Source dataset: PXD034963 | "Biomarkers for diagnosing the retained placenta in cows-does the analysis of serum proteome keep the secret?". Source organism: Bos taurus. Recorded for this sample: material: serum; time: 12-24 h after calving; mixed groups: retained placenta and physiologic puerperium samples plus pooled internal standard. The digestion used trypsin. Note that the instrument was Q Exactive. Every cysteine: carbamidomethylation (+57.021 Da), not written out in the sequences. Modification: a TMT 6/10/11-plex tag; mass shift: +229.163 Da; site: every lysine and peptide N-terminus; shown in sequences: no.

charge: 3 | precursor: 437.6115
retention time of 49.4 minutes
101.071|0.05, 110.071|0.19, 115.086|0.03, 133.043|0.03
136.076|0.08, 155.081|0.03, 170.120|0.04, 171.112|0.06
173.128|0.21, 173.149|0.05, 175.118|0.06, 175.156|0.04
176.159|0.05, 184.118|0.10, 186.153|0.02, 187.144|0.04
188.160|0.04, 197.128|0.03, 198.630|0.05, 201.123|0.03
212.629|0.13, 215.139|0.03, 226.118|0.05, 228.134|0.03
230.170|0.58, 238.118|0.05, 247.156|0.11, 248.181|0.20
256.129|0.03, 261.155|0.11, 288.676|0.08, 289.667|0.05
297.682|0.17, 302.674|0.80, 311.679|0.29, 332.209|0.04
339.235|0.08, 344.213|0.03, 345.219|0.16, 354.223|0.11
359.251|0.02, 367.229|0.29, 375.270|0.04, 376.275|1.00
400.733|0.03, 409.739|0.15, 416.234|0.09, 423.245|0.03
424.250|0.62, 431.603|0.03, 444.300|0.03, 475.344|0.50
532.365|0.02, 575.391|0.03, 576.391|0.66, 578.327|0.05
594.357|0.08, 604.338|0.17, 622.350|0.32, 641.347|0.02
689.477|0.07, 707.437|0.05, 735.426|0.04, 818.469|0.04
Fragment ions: 376.275 -> y1; 475.344 -> y2; 576.391 -> y3; 689.477 -> y4; 367.229 -> b1; 184.118 -> b1²⁺; 424.250 -> b2; 212.629 -> b2²⁺; 261.155 -> b3²⁺; 622.350 -> b4; 311.679 -> b4²⁺; 359.251 -> y1-NH3; 604.338 -> b4-H2O; 302.674 -> b4-H2O²⁺; 818.469 -> b6-H2O; 409.739 -> b6-H2O²⁺; 339.235 -> a1; 594.357 -> a4; 431.603 -> p-H2O³⁺; 155.081 -> int GP; 173.128 -> int TV-CO; 187.144 -> int TI-CO; 197.128 -> int TI-H2O; 201.123 -> int TV; 215.139 -> int TI; 238.118 -> int GPT-H2O; 256.129 -> int GPT; 110.071 -> imm(H); 230.170 -> cleaved tag
Shortlist: {"HGPTITVK": "99%"}
Bond coverage: 7 of 7
Order taken from the database: none